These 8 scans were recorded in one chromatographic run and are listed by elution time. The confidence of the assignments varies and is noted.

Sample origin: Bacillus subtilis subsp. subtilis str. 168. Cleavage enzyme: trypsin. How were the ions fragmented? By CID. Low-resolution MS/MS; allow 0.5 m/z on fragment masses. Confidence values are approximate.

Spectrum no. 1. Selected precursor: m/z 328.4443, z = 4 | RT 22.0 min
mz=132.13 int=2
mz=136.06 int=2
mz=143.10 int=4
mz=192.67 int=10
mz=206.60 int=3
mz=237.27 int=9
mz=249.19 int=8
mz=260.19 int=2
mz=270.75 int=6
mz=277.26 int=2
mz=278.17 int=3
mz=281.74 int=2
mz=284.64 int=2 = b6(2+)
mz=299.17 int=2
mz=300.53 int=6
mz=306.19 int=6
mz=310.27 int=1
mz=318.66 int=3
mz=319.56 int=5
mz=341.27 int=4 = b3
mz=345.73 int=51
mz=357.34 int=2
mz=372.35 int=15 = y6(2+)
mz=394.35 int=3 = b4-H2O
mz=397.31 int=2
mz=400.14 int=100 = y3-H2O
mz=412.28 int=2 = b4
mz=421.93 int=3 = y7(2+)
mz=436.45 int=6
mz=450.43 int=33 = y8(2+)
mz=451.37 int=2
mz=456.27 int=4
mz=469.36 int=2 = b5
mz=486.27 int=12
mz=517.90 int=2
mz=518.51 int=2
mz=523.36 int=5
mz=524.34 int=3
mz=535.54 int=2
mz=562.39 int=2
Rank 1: ARIAGVDIPRDK - 90%
Precursor mass error: +1.1 ppm; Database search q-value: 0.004; Source protein: Small ribosomal subunit protein uS13 (rpsM, P20282)

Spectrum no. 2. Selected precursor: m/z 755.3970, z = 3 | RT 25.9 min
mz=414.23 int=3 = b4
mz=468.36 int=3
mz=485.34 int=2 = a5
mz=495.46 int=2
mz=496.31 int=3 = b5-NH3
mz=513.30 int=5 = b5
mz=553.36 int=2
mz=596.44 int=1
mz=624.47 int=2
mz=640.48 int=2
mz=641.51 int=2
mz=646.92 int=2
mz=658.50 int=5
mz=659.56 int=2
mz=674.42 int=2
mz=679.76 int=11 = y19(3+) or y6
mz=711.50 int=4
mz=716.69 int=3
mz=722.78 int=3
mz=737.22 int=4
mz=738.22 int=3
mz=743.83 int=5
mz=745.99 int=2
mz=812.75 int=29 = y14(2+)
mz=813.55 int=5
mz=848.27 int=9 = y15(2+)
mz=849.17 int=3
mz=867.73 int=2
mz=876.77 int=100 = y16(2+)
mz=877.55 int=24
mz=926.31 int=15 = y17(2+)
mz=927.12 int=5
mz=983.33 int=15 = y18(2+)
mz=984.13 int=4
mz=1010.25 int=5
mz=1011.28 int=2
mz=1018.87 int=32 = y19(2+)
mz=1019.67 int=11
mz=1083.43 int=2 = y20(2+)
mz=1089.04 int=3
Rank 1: VEANVGAPQVAYRETFRTGAK - 90%
Precursor mass error: -0.8 ppm; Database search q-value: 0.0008; Source protein: Elongation factor G (fusA, P80868)

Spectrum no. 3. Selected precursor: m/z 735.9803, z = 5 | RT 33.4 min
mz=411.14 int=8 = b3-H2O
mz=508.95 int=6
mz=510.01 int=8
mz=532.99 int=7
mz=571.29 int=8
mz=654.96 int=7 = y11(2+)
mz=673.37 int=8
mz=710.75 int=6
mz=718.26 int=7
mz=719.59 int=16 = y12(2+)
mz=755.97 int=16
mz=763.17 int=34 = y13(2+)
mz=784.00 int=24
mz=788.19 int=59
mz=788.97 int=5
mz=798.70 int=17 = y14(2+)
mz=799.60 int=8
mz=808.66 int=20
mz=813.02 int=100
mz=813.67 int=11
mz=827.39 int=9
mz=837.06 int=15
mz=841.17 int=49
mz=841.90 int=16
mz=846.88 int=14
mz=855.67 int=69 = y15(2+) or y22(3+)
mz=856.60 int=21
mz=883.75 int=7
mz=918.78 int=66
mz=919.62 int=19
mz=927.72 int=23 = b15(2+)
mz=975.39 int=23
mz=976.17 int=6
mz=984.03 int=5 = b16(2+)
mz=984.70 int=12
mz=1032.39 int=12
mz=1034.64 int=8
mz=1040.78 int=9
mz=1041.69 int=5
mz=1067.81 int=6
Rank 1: EWIVENQVNRPRFNAINASENEHQIEVVGRK - 60%

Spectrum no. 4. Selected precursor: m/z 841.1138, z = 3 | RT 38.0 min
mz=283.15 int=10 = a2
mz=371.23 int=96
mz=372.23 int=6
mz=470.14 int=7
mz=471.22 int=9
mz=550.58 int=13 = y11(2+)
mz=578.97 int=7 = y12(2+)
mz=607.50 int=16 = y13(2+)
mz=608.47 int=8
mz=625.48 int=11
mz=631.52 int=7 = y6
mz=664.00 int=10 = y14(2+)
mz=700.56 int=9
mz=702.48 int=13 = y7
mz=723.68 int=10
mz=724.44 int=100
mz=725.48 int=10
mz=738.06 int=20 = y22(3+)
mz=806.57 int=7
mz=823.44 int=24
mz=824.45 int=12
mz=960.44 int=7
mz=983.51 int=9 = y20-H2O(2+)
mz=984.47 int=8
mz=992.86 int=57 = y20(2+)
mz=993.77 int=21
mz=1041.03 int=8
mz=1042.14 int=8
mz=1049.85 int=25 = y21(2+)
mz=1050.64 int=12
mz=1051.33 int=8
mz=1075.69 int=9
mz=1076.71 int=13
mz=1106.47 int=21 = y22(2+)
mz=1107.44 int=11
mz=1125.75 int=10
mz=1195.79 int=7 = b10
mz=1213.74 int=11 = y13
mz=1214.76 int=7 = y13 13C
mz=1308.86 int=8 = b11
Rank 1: YFINPTGRFVIGGPQGDAGLTGRK - 90%
Precursor mass error: -1.7 ppm; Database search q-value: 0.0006; Source protein: S-adenosylmethionine synthase (metK, P54419)

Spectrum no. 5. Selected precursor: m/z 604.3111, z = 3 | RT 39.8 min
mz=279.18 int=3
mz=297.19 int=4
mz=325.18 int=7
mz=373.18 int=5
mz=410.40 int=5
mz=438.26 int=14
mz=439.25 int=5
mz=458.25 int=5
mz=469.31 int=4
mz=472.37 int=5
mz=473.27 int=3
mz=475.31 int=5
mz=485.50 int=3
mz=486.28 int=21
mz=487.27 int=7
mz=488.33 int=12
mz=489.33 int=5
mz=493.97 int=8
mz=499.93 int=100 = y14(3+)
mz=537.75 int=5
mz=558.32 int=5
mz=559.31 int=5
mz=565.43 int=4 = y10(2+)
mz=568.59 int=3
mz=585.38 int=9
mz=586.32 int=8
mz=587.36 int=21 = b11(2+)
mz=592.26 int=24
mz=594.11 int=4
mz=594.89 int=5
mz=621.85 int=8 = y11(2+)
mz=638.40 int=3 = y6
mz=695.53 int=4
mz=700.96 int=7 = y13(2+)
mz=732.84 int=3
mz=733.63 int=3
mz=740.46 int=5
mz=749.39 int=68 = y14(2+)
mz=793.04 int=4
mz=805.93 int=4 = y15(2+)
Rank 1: EALPGTIRGDYGMFVGK - 99%
Precursor mass error: +1.7 ppm; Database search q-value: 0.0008; Source protein: Nucleoside diphosphate kinase (ndk, P31103)

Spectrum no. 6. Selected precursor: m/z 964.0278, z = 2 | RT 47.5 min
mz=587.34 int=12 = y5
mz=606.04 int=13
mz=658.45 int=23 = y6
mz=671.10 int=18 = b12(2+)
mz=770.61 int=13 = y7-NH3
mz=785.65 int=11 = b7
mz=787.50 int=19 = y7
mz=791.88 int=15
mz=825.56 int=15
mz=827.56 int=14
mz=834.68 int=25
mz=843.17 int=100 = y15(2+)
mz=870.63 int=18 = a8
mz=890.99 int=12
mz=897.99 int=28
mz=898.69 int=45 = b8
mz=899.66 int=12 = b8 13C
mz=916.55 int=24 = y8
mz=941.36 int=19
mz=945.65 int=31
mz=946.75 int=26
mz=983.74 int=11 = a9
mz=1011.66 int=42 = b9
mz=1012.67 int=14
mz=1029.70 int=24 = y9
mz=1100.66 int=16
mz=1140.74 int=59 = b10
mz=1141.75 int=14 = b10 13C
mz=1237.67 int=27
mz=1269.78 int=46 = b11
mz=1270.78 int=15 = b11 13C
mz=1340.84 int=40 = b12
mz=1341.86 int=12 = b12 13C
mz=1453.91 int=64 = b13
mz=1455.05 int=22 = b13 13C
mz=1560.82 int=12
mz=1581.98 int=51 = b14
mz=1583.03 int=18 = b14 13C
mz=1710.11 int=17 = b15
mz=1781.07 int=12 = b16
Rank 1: IEGLSREILEEALQQAK - 99%
Precursor mass error: -0.6 ppm; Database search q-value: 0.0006; Source protein: Polyribonucleotide nucleotidyltransferase (pnp, P50849)

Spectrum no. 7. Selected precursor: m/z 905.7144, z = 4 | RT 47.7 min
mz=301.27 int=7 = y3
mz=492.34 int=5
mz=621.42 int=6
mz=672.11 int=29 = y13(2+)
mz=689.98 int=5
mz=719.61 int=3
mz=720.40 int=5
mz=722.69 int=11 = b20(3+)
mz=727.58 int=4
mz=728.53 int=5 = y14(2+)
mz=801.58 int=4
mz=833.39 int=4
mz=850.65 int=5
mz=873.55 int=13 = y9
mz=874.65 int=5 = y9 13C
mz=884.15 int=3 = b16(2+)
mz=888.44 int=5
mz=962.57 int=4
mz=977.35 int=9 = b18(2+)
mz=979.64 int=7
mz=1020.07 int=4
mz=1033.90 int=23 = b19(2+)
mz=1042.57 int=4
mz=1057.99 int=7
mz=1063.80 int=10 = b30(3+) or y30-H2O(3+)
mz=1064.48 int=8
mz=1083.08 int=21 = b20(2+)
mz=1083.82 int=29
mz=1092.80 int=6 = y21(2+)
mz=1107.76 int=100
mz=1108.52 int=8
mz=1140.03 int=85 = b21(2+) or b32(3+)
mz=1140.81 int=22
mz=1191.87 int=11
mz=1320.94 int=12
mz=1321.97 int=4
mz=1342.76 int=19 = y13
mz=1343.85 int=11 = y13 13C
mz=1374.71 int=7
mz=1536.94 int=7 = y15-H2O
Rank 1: IANDVRWLASGPRC[Carbamidomethyl]GIGEIVIPENEPGSSIMPGK - 90%
Precursor mass error: -0.0 ppm; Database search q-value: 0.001; Source protein: Fumarate hydratase class II (fumC, P07343)

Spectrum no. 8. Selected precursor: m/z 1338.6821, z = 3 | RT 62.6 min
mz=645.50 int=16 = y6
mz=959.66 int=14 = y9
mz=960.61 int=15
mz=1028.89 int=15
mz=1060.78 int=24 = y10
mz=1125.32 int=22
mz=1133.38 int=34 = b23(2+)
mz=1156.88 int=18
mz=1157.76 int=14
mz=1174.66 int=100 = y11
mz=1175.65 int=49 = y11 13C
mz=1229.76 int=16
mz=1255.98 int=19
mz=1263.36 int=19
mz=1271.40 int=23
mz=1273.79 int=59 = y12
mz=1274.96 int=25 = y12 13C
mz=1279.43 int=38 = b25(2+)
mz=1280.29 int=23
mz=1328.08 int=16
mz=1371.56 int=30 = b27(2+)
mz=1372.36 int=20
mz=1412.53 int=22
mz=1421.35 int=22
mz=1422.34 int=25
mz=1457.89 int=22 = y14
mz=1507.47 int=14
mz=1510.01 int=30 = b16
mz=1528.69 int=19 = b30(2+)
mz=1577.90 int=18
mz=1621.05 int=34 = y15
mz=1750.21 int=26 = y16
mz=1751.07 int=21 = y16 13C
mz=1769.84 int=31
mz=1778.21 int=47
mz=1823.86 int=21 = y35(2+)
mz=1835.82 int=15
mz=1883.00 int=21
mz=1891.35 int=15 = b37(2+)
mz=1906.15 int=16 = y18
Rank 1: VIGVGGGGNNAVNRMIENEVQGVEYIAVNTDAQALNLSK - 90%
Precursor mass error: -0.8 ppm; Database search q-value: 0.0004; Source protein: Cell division protein FtsZ (ftsZ, P17865)